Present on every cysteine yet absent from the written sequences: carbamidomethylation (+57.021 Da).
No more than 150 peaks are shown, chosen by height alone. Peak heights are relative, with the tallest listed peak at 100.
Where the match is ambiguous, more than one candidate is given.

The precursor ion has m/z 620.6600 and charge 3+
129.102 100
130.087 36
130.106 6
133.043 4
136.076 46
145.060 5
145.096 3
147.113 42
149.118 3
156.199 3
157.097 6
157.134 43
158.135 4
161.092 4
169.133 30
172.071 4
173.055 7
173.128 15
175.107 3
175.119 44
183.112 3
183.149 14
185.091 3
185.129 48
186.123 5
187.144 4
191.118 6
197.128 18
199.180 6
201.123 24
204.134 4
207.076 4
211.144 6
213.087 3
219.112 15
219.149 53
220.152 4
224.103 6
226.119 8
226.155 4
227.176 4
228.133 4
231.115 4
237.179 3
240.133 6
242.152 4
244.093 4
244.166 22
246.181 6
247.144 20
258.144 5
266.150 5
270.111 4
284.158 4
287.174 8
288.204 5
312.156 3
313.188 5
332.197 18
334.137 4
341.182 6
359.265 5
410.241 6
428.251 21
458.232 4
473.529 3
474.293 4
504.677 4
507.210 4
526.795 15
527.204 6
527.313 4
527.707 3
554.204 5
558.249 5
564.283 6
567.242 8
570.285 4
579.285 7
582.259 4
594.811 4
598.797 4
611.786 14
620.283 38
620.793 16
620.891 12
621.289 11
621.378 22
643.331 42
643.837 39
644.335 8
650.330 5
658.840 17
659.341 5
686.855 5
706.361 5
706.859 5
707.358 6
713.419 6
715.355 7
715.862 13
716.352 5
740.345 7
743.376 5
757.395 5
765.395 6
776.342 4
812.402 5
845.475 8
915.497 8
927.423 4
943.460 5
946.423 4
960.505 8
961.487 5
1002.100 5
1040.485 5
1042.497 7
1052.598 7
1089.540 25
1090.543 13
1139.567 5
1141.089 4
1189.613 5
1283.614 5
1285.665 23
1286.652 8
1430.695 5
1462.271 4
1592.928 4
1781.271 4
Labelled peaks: 147.113 is y1, 246.181 is y2, 359.265 is y3, 474.293 is y4, 845.475 is y7, 960.505 is y8, 1089.540 is y9, 594.811 is y10^2+, 1285.665 is y11, 643.331 is y11^2+, 686.855 is y12^2+, 715.355 is y13^2+, 185.129 is b2, 332.197 is b3, 129.102 is y1-H2O, 130.087 is y1-NH3, 713.419 is y6-H2O, 706.361 is y13-H2O^2+, 706.859 is y13-NH3^2+, 157.134 is a2, 266.150 is int. SPV-H2O, 284.158 is int. SPV, 341.182 is int. VGSP, 130.106 is y1-H2O 13C, 158.135 is a2 13C, 643.837 is y11^2+ 13C, 644.335 is y11^2+ 13C2, 707.358 is y13-NH3^2+ 13C, 1090.543 is y9 13C
Peptide call: IAFVGSPVEDNEKDLVK
Confidence: highly likely, 90%
Also possible: none found
PTMs: none | Calculated monoisotopic mass: 1858.9676 Da | Backbone bonds with an ion: 13 of 16 | Protein: 26S proteasome non-ATPase regulatory subunit 4 (PSMD4, P55036) | Location: 110-126 | Organism: Homo sapiens | Observed mass: 1858.958 Da

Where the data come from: Material from Homo sapiens was analysed. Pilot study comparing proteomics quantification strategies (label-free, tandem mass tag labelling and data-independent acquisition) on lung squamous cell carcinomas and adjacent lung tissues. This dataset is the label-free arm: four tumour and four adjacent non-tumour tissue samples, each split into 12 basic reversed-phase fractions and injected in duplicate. Recorded for this sample: material: lung tissue; clinical group: lung squamous cell carcinoma tumor; method: label-free LC-MS/MS, Q Exactive, basic reversed-phase fractionation; fraction: bRPLC fraction 01. Fragmentation by HCD.